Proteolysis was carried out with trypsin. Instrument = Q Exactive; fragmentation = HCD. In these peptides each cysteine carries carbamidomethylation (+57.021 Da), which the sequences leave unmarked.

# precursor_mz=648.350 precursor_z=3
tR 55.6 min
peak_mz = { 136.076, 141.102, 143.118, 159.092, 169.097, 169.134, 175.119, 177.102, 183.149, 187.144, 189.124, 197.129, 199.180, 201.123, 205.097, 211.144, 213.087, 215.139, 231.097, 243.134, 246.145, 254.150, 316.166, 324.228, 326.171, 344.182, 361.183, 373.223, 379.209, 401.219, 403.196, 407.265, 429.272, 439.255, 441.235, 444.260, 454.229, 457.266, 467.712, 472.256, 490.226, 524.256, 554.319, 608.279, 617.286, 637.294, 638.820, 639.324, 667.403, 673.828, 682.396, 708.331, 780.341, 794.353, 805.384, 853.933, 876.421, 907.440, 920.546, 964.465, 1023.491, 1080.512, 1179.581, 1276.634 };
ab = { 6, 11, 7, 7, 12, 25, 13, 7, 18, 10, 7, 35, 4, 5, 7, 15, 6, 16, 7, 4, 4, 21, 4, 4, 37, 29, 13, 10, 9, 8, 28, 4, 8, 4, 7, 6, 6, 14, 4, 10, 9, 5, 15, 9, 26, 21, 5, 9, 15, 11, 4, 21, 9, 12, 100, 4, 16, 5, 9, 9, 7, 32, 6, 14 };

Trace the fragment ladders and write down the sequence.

Neutral mass 1942.028 Da (precursor m/z 648.350, 3+).

From a start of water plus a proton (19.018), the y ions read from the C-terminal end:
y1 175.119: +156.101 = R
y ion 361.183: +186.064 = perhaps W, or A + D, or E + G (order unknown)
y ion 490.226: +129.043 = E
y ion 637.294: +147.068 = F
y ion 708.331: +71.037 = A
y ion 805.384: +97.053 = P
y ion 876.421: +71.037 = A
y ion 1023.491: +147.070 = F
y ion 1080.512: +57.021 = G
y ion 1179.581: +99.069 = V
y ion 1276.634: +97.053 = P
From the final y ion to the whole peptide (MH+): 666.40 = an unread stretch

In the b series, reading runs from the N-terminus and begins at a proton (1.007):
b2 215.139: +214.132 = perhaps L/I + T (order unknown)
b3 344.182: +129.043 = E
b4 457.266: +113.084 = L/I
b5 554.319: +97.053 = P
b6 667.403: +113.084 = L/I
b ion 920.546: +253.143 = perhaps P + R (order unknown)

What the steps support is (214.132 Da)ELPLPVGFAPAFE(186.064 Da)R; they leave the rest open. Leu and Ile weigh the same, so both are written L.

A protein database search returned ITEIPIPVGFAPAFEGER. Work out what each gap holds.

214.132 Da is IT, whose residues add up to 214.132.
186.064 Da is GE, whose residues add up to 186.064.
Peptide mass: 1942.020 Da (calculated).

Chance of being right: 99%
Annotated peaks: 805.384 [y7]; 326.171 [b3-H2O]; 197.129 [b2-H2O]; 1080.512 [y10]; 344.182 [b3]; 403.196 [y7++]; 254.150 [internal PVG]; 708.331 [y6]; 637.294 [y5]; 183.149 [internal IP-CO]; 215.139 [b2]; 876.421 [y8]; 554.319 [b5]; 211.144 [internal IP]; 667.403 [b6]; 457.266 [b4]; 1276.634 [y12]; 361.183 [y3]; 175.119 [y1]; 169.097 [internal AP]; 141.102 [internal AP-CO]; 187.144 [a2]; 472.256 [internal PVGFA]; 920.546 [b9]; 490.226 [y4]; 401.219 [internal PVGF]; 429.272 [a4]; 231.097 [internal TE]; 177.102 [internal GF-CO]; 205.097 [internal GF]; 441.235 [internal TEIP]; 1023.491 [y9]; 1179.581 [y11]; 213.087 [internal TE-H2O]; 638.820 [y12++]; 324.228 [internal IPI]; 439.255 [b4-H2O]; 407.265 [internal PIPV]; 243.134 [internal EI]; 316.166 [internal FAP]